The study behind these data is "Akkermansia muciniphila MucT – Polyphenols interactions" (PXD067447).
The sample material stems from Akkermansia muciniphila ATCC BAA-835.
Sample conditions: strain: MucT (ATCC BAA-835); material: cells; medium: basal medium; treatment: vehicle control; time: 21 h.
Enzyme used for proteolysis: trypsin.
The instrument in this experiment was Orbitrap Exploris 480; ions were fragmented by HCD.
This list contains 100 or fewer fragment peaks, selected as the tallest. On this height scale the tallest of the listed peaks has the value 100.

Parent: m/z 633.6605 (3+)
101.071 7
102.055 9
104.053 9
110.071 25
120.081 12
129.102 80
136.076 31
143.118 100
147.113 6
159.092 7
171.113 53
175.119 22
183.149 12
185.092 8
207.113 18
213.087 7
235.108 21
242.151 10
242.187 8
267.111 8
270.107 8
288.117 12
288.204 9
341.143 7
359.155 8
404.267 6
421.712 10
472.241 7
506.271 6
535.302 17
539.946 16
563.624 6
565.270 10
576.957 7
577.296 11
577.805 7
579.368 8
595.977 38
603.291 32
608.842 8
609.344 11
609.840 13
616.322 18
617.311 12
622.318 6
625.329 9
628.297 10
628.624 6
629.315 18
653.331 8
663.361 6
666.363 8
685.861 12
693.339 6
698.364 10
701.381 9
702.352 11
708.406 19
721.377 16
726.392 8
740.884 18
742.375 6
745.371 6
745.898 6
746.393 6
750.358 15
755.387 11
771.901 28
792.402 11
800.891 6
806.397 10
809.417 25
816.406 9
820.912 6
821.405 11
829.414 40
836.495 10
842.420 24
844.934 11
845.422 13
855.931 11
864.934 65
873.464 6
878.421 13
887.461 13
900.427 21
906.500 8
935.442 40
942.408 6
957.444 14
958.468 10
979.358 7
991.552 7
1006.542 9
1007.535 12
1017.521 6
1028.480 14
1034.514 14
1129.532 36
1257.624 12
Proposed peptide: GLADTALKTADSGYMTRK
Confidence: 0.99
Could also be: none in contention
Modified residues: none
Molecular formula: C80H135N23O28S
Calculated monoisotopic mass: 1897.9568 Da
Error: +1.5 ppm
Share of listed intensity explained: 45%
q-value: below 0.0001
Protein match: DNA-directed RNA polymerase subunit beta' (rpoC, B2UQY1)
Position in protein: 784-801
Protein's organism: Akkermansia muciniphila
Measured neutral mass: 1897.960 Da
Peak labels: [(143.118, "a2"), (129.102, "y1-18"), (864.934, "y16(2+)"), (171.113, "b2"), (829.414, "y15(2+)"), (1129.532, "y10"), (136.076, "Y immonium"), (771.901, "y14(2+)"), (842.420, "y7"), (629.315, "y11(2+)"), (535.302, "y4"), (721.377, "y13(2+)"), (957.444, "y8"), (1028.480, "y9"), (685.861, "y12(2+)"), (288.117, "internal ADT"), (1257.624, "y11"), (755.387, "y6"), (855.931, "y16-18(2+)"), (577.296, "y16(3+) isotope"), (421.712, "y7(2+)"), (242.151, "b3"), (698.364, "y5"), (565.270, "y10(2+)"), (104.053, "M immonium"), (359.155, "internal ADTA"), (270.107, "internal ADT-18"), (576.957, "y16(3+)"), (147.113, "y1")]